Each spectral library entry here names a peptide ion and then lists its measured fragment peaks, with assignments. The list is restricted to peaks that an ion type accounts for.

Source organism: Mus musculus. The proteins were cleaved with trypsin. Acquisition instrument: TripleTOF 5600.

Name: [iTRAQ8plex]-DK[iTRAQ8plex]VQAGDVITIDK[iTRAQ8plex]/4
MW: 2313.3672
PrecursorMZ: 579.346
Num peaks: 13
305.208 54 intact tag
420.235 64 b1
451.315 79 y1
540.337 21 b4(2+)
566.338 55 y2
679.429 27 y3
780.475 16 y4
852.519 27 b2
951.605 17 b3
1150.690 14 b5
1322.747 100 b7
1421.811 19 b8
1617.938 13 b10-18
Match confidence: 0.99

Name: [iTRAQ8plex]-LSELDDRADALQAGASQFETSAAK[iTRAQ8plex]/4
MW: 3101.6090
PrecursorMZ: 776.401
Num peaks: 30
200.104 10 internal QA
305.210 24 intact tag
418.291 47 b1
451.314 62 y1
458.194 10 internal DDRA
522.348 100 y2
593.391 47 y3
634.367 17 b3
680.417 51 y4
695.854 48 b10(2+)
781.465 31 y5
862.468 36 b5
880.454 33 b14(2+)
892.496 13 y6-18
910.510 11 y6
941.465 15 y16-17(2+)
950.474 9 b16-18(2+)
977.503 13 b6
1057.570 11 y7
1319.673 45 b9
1475.792 19 a11
1503.788 54 b11
1631.845 80 b12
1702.871 9 b13
1741.877 15 b14-18
1830.948 26 b15
1899.983 13 b16-18
1917.967 22 b16
2028.008 21 b17-18
2046.006 28 b17
Match confidence: 0.99

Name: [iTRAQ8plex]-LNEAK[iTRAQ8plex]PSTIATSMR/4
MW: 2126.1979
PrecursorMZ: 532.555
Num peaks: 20
268.128 53 internal PST-18
286.138 19 internal PST
289.132 16 y2-17
376.165 15 y3-17
390.303 13 a1
393.189 19 y3
418.293 91 b1
494.239 41 y4
504.342 15 a2
565.277 97 y5
582.860 27 b5(2+)
633.377 14 a3
644.358 15 b3-17
661.381 75 b3
678.362 39 y6
732.414 28 b4
779.410 38 y7
866.438 58 y8
946.476 12 y9-17
963.502 100 y9
Match confidence: 0.99

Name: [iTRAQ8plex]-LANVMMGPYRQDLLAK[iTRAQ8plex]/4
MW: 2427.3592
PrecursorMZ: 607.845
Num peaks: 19
104.052 11 imm. M
136.075 6 imm. Y
155.081 5 internal GP
390.300 7 a1
418.292 53 b1
451.315 36 y1
489.330 24 b2
522.351 24 y2
575.380 6 a3
603.375 100 b3
635.439 4 y3
674.451 10 a4
702.439 40 b4
704.420 5 y9(2+)
833.492 11 b5
1464.860 11 y10
1595.894 7 y11
1680.853 13 b12
1726.911 4 y12
Match confidence: 0.99

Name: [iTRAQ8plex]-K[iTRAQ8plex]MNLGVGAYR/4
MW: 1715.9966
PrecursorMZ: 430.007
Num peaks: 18
104.052 16 imm. M
112.085 12 imm. R-17
136.073 100 imm. Y
158.090 15 y1-17
175.116 62 y1
305.209 25 intact tag
321.155 21 y2-17
338.182 27 y2
369.255 63 b1(2+)
409.218 12 y3
434.776 19 b2(2+)
466.240 88 y4
491.799 47 b3(2+)
565.305 26 y5
622.329 52 y6
735.400 16 y7
954.595 12 a3
1152.687 14 b5
Match confidence: 0.99